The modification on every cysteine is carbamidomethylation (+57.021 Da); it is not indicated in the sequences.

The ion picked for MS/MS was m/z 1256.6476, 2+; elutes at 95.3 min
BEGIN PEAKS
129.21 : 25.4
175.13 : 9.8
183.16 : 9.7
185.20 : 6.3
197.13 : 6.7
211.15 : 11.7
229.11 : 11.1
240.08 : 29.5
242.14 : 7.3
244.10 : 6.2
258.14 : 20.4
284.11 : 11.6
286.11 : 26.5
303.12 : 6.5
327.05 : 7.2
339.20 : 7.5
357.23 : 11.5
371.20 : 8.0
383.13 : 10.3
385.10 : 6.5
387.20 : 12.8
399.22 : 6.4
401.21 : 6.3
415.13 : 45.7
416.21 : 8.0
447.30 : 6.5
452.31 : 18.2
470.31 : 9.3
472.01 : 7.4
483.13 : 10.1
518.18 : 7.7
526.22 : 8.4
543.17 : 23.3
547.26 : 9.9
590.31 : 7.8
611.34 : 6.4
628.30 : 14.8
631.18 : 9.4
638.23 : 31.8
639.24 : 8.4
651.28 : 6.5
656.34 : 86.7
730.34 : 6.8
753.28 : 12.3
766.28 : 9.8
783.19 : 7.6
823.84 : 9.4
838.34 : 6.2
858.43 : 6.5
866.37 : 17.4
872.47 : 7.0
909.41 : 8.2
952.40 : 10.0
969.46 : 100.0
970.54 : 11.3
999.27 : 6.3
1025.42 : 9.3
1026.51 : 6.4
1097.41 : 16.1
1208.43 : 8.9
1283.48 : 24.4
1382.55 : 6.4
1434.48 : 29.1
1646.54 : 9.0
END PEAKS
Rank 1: ADVEKLPIPDPEGELGYVMNAVR
Match probability: 0.99
Next best: none in contention
PTMs: none
Error: +5.1 ppm
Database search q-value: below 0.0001
Marked peaks:
ion	m/z
y1	175.13
y5	590.31
y8	909.41
y11	1208.43
y13	1434.48
y15++	823.84
b3	286.11
b4	415.13
b5	543.17
b6	656.34
b7	753.28
b8	866.37
y3-H2O	327.05
y14-H2O++	766.28
b5-NH3	526.22
b6-H2O	638.23
a3	258.14
a4	387.20
a6	628.30
a8	838.34
b4 13C	416.21

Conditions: Derived from Salmonella phage SPN3US. The peptides come from proteins digested with trypsin. The instrument was Orbitrap Fusion Lumos. Fragments were measured at unit resolution, so match them within 0.5 m/z.